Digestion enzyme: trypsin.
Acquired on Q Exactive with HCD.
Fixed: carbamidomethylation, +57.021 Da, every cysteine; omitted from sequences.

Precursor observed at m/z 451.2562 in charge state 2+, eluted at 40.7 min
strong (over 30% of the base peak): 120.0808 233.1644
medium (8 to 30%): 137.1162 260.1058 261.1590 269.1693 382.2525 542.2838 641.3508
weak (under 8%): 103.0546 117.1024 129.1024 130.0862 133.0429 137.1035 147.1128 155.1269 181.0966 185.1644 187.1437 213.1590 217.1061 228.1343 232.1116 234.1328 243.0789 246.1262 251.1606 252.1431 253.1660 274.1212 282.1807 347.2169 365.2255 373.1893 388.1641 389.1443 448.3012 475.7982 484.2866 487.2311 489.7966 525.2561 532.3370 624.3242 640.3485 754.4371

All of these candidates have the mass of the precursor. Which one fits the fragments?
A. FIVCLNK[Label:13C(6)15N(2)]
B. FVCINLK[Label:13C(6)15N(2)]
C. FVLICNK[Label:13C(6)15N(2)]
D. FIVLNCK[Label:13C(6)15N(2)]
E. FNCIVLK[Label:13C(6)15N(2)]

Option A. b and y ion matches: 7 for A, 3 for B, 4 for C, 5 for D and 2 for E.

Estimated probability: 0.99
Peak labels: {"155.1269": "y1", "269.1693": "y2", "382.2525": "y3", "542.2838": "y4", "641.3508": "y5", "754.4371": "y6", "261.1590": "b2", "137.1162": "y1-H2O", "251.1606": "y2-H2O", "252.1431": "y2-NH3", "365.2255": "y3-NH3", "525.2561": "y4-NH3", "624.3242": "y5-NH3", "233.1644": "a2", "185.1644": "int. IV-CO", "213.1590": "int. IV", "228.1343": "int. LN", "232.1116": "int. VC-CO", "246.1262": "int. CL-CO", "260.1058": "int. VC", "274.1212": "int. CL", "373.1893": "int. IVC", "388.1641": "int. CLN", "487.2311": "int. VCLN", "120.0808": "imm. F", "133.0429": "imm. C(cam)"}